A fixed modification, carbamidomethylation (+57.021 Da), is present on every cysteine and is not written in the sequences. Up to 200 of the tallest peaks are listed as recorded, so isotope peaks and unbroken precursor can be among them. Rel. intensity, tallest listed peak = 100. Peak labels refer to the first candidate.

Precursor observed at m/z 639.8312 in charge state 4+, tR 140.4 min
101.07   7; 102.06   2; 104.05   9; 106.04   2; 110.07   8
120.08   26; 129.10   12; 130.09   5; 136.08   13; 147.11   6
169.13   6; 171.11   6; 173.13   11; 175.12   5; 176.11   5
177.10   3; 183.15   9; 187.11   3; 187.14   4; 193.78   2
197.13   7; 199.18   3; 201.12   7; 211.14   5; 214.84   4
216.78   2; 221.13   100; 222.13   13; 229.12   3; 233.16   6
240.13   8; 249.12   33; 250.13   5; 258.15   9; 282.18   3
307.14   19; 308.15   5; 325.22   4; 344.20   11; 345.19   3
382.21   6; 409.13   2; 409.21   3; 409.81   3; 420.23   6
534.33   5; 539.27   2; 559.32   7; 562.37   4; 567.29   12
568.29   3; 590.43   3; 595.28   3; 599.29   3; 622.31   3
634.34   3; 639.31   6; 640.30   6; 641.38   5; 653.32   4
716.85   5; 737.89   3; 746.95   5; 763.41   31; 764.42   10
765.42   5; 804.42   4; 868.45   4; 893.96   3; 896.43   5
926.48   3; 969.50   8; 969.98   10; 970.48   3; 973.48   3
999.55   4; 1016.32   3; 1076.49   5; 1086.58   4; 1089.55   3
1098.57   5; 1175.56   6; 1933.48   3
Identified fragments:
* 147.11 = y1 +K
* 307.14 = y2 +C
* 420.23 = y3 +I
* 567.29 = y4 +F
* 763.41 = y6 +PV
* 382.21 = y6²⁺
* 999.55 = y8 +HV
* 1086.58 = y9 +S
* 868.45 = y14²⁺
* 969.50 = y16²⁺ +SD
* 249.12 = b2 +TF
* 129.10 = y1-H2O
* 130.09 = y1-NH3
* 1089.55 = y19-NH3²⁺
* 344.20 = b3-H2O
* 221.13 = a2
* 169.13 = VP-CO internal
* 171.11 = LG internal
* 173.13 = SI-CO internal
* 197.13 = VP internal
* 201.12 = SI internal
* 240.13 = LGS-H2O internal
* 258.15 = LGS internal
* 110.07 = Imm-H
* 120.08 = Imm-F
* 136.08 = Imm-Y
* 222.13 = a2 M+1
* 250.13 = b2 M+1
* 308.15 = y2 M+1
* 568.29 = y4 M+1
* 764.42 = y6 M+1
* 765.42 = y6 M+2
Top candidate: TFLGSISDYVLHHSHVPVFICK, probability 90%
Formula: C119H178N30O31S | Theoretical neutral mass: 2555.2995 Da | Precursor error: -1.5 ppm | Explained intensity: 66% | Backbone bonds with an ion: 10 of 21 | Stretches of unproven order: T1-F2, L3-I6, S7-D8, Y9-H13, H15-V16, P17-V18

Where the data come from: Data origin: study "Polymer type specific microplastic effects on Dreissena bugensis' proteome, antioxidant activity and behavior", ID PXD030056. The sample analysed here came from Dreissena rostriformis bugensis. The sample: material: digestive gland. Enzyme used for proteolysis: trypsin. Recorded on Q Exactive HF-X.